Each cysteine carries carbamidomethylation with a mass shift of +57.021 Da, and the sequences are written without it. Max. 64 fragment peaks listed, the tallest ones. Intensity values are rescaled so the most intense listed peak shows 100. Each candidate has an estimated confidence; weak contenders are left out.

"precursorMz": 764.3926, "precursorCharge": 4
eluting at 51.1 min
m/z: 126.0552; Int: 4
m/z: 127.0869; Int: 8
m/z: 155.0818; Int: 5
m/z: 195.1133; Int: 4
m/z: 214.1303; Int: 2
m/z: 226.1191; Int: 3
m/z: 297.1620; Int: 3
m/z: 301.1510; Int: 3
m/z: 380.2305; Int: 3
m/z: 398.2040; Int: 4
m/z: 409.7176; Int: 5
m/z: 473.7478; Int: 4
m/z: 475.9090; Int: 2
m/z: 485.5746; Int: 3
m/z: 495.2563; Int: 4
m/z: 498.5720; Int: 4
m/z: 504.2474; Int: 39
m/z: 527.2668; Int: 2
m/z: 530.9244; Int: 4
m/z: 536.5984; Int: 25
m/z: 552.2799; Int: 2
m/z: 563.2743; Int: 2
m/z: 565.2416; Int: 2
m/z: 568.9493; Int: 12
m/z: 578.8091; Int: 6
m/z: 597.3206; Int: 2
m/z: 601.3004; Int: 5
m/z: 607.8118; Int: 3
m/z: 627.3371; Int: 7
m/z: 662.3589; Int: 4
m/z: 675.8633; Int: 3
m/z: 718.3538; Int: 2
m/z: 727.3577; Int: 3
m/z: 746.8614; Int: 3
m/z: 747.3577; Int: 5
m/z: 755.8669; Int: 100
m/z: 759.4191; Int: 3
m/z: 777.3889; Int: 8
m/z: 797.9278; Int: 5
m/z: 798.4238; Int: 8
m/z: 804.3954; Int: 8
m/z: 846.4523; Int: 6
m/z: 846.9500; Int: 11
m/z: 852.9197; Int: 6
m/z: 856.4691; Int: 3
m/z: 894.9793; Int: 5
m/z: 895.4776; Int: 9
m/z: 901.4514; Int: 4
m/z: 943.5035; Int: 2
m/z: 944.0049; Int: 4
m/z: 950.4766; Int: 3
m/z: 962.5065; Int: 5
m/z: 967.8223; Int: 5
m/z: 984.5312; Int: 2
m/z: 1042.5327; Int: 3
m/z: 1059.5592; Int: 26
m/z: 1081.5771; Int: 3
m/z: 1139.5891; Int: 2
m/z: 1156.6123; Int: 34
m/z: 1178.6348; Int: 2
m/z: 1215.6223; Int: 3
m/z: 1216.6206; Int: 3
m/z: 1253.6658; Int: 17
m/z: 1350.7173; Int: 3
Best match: GRPQGPPQQGGHQQGPPPPPPGKPQGPPPQG (99%)
Intensity explained: 77%
Bond coverage: 17 of 30
Protein match: Salivary acidic proline-rich phosphoprotein 1/2 (PRH1, P02810)
Measured neutral mass: 3053.541 Da
Stretches of unproven order: G1-R2, P3-P6, P7-Q8, G10-Q14, G22-K23, P24-Q25, P29-G31
Ions assigned: b15^2 at 755.8669, b15^3 at 504.2474, y12 at 1156.6123, y11 at 1059.5592, b16^3 at 536.5984, y13 at 1253.6658, b17^3 at 568.9493, y8 at 777.3889, b16^2 at 804.3954, internal GP-CO at 127.0869, y13^2 at 627.3371, y12^2 at 578.8091, b17^2 at 852.9197, internal GP at 155.0818, b8^2 at 409.7176, y10 at 962.5065, b15-NH3^2 at 747.3577, b18^3 at 601.3004, b9^2 at 473.7478, y5 at 495.2563, y4 at 398.2040, b18^2 at 901.4514, internal PP at 195.1133, b15-H2O^2 at 746.8614, internal PQ at 226.1191, internal PPGK at 380.2305, y14^2 at 675.8633, y3 at 301.1510, b14^2 at 727.3577, y14 at 1350.7173, b6^2 at 297.1620, b2 at 214.1303, y6 at 552.2799, b23^2 at 1139.5891, b14-H2O^2 at 718.3538

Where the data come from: The sample was sourced from Homo sapiens. Recorded for this sample: material: stimulated saliva; extract: LysC and trypsin digest; method: nano-LC C18 reversed phase, Q Exactive HF, top12 DDA HCD. Fragmentation = HCD.